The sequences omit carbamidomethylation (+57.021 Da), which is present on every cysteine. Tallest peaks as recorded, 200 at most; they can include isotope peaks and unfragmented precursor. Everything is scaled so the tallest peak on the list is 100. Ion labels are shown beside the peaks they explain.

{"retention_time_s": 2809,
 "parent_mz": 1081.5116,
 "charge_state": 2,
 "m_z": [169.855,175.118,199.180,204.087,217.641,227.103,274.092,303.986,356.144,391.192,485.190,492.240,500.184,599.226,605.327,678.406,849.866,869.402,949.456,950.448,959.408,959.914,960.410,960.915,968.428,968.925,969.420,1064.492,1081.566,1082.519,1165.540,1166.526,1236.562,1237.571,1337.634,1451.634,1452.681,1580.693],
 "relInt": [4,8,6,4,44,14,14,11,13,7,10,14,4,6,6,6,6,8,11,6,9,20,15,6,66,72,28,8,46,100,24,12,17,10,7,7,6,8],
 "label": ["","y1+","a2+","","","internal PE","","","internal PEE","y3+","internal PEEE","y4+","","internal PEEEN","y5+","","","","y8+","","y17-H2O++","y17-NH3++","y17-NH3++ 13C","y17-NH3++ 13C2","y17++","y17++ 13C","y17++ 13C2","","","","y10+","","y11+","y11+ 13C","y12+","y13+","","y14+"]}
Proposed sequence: LIPEEENTASENTEITSER - confident, 99%
PTMs: none | Chemical formula: C88H144N24O39 | Calculated monoisotopic mass: 2161.0023 Da | Error: +3.0 ppm | Backbone bonds with an ion: 11 of 18 | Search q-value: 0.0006 | From protein: Remodeling and spacing factor 1 (RSF1, A0AAA9T3P5) | Position in protein: 745-763 | Organism: Bos taurus | Neutral mass: 2161.009 Da | Residues the ladder does not order: P3-E5, S10-E11, N12-E14, S17-E18

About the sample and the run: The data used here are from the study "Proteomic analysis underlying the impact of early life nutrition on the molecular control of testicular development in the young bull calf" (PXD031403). Taxon: Bos taurus. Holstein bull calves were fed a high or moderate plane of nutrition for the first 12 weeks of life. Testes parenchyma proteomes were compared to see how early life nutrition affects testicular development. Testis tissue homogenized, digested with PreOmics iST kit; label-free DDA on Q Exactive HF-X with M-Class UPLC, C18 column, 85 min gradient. Conditions of this sample: material: testes parenchyma. Proteolytic enzyme: trypsin. Peptides were fragmented with HCD.